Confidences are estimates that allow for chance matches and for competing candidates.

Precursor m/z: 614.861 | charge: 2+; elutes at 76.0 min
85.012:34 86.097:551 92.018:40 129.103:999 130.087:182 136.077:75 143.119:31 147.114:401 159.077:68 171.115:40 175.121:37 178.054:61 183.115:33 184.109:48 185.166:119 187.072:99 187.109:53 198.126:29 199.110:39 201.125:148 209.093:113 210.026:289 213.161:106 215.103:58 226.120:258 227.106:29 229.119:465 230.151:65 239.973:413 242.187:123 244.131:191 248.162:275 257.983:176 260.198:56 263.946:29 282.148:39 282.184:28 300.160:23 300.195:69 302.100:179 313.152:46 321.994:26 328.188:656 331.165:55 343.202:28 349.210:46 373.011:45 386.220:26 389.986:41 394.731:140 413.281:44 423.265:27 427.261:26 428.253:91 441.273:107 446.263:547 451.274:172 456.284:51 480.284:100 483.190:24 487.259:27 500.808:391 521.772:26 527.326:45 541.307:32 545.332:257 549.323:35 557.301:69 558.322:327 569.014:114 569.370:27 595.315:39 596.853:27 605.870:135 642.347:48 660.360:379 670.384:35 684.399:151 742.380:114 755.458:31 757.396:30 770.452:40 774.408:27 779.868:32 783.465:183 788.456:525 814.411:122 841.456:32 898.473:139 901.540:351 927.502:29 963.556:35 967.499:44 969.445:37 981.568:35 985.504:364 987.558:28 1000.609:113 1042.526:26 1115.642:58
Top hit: LDVLKDVPTTK (99%)
PTMs: none
Chemical formula: C55H97N13O18
Calculated mass: 1227.7075 Da
Matched intensity: 68%
Bonds covered: 10 of 10
Measured neutral mass: 1227.707 Da
Order taken from the database: none
Peak identities: y1 at 147.114; y2 at 248.162; y3 at 349.210; y4 at 446.263; y5 at 545.332; y6 at 660.360; y7 at 788.456; y7^2 at 394.731; y8 at 901.540; y8^2 at 451.274; y9 at 1000.609; y9^2 at 500.808; y10 at 1115.642; y10^2 at 558.322; b2 at 229.119; b3 at 328.188; b4 at 441.273; b5 at 569.370; b6 at 684.399; b7 at 783.465; b9 at 981.568; y1-H2O at 129.103; y1-NH3 at 130.087; y2-H2O at 230.151; y4-H2O at 428.253; y5-H2O at 527.326; y6-H2O at 642.347; y7-H2O at 770.452; y7-NH3^2 at 386.220; b4-H2O at 423.265; b9-H2O at 963.556; a2 at 201.125; a3 at 300.195; a4 at 413.281; internal PT-CO at 171.115; internal VL-CO at 185.166; internal DV-CO at 187.109; internal PT at 199.110; internal VL at 213.161; internal DV at 215.103; internal LK at 242.187; internal KD at 244.131; internal KDV at 343.202; internal DVLK at 456.284; imm(L/I) at 86.097

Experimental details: Enzymatic digestion was performed using trypsin. Instrument: Q Exactive.